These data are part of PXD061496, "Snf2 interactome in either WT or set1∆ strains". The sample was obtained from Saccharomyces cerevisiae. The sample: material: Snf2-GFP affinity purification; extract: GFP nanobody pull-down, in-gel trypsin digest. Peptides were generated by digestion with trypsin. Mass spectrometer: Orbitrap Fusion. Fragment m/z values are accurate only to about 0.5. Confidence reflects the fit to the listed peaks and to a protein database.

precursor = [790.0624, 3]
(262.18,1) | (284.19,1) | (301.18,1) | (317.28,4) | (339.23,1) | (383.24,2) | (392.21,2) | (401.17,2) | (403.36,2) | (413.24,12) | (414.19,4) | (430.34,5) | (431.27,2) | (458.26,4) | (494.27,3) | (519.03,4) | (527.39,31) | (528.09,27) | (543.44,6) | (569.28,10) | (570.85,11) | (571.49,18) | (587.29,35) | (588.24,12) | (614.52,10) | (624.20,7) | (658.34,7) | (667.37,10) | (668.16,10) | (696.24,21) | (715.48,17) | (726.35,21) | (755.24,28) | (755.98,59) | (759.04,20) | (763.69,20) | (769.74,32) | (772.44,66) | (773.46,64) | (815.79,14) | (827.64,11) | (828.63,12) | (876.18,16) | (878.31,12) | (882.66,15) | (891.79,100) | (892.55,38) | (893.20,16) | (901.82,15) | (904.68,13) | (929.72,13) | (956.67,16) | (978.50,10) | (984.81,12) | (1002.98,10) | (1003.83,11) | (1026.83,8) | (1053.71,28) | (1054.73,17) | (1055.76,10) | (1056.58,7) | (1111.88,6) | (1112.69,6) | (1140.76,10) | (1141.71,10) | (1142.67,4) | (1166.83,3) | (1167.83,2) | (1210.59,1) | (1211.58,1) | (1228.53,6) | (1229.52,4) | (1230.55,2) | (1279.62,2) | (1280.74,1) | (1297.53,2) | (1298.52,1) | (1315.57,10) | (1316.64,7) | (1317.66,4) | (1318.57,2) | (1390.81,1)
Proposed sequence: SSPEE[Carbamidomethyl]PFM[Oxidation]SYSPQLTAIIGLK, leaning, 65%; or SSPE[Carbamidomethyl]EPFM[Oxidation]SYSPQLTAIIGLK, doubtful, 10%; or something unlisted, doubtful, 25%
The doubt is over which residue is modified.
Interpreted peaks (top candidate): y3 = 317.28, y4 = 430.34, y5 = 543.44, y6 = 614.52, y7 = 715.48, y8 = 828.63, y9 = 956.67, y10 = 1053.71, y10++ = 527.39, y11 = 1140.76, y11++ = 570.85, y13 = 1390.81, y13++ = 696.24, y14++ = 769.74, y16++ = 891.79, y17++ = 984.81, b4 = 401.17, b5 = 587.29, b8 = 978.50, b10 = 1228.53, b11 = 1315.57, b11++ = 658.34, b14++ = 827.64, b15++ = 878.31, b18++ = 1026.83, b20++ = 1111.88, y4-NH3 = 413.24, y16-H2O++ = 882.66, b5-H2O = 569.28, b16-H2O++ = 904.68, y4-NH3 isotope = 414.19, b5 isotope = 588.24, y10 isotope = 1054.73, b10 isotope = 1229.52, b11 isotope = 1316.64